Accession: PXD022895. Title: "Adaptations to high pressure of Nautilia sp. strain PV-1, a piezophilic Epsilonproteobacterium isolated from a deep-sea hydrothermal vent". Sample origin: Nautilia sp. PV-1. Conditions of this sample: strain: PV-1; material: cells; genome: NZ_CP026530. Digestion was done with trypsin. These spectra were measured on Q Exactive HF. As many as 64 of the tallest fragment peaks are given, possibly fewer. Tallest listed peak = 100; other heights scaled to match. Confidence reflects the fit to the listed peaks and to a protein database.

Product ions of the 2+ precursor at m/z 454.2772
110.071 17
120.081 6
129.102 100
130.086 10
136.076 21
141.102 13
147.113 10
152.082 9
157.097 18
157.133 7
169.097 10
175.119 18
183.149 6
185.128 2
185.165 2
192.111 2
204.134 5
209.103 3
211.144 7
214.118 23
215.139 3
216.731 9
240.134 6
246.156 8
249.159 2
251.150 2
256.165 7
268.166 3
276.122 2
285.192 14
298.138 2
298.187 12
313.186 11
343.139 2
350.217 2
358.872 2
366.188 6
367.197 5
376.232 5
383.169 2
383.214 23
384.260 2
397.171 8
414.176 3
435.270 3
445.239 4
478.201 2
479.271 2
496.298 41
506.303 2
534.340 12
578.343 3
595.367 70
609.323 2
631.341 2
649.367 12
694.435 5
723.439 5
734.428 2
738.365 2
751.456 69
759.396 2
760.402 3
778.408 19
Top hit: GVGVVIHAR - 0.99
Measured neutral mass: 906.540 Da
Ion assignments: 110.071 H immonium | 129.102 a2 | 157.097 b2 | 175.119 y1 | 209.103 int HA | 214.118 b3 | 246.156 y2 | 251.150 int IH | 256.165 int VGV | 285.192 a4 | 298.187 y5^2 | 313.186 b4 | 350.217 int VIH | 366.188 y3-NH3 | 376.232 y7^2 | 383.214 y3 | 479.271 y4-NH3 | 496.298 y4 | 578.343 y5-NH3 | 595.367 y5 | 694.435 y6 | 734.428 y7-NH3 | 751.456 y7